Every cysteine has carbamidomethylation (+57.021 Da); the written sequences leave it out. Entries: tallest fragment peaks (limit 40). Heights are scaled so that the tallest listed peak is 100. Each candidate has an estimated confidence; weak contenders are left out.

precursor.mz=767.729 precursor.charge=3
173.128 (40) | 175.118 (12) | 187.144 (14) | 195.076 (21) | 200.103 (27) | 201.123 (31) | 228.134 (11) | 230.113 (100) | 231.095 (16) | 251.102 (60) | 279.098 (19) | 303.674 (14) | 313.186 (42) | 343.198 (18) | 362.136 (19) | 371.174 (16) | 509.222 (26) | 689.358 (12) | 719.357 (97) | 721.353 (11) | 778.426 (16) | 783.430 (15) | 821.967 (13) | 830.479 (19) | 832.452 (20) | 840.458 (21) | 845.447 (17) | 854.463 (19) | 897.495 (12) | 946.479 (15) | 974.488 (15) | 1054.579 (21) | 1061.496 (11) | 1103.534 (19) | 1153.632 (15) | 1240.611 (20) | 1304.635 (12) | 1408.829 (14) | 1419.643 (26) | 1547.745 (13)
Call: DYTELAQDIVSHVGGKDNIVK [0.60]
Measured neutral mass: 2300.165 Da
Assigned peaks: 251.102 [a2]; 279.098 [b2]; 362.136 [b3-H2O]; 830.479 [y8]; 840.458 [y16++]; 1153.632 [y11]

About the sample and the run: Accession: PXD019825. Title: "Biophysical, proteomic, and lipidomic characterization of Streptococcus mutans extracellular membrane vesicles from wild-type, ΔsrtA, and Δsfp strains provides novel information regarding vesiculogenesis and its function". The sample was sourced from Streptococcus mutans serotype C. Sample conditions: material: cytoplasmic membrane; medium: Terleckyj defined medium; genotype: wild type. Enzymatic digestion was performed using trypsin. Spectrometer: Q Exactive HF.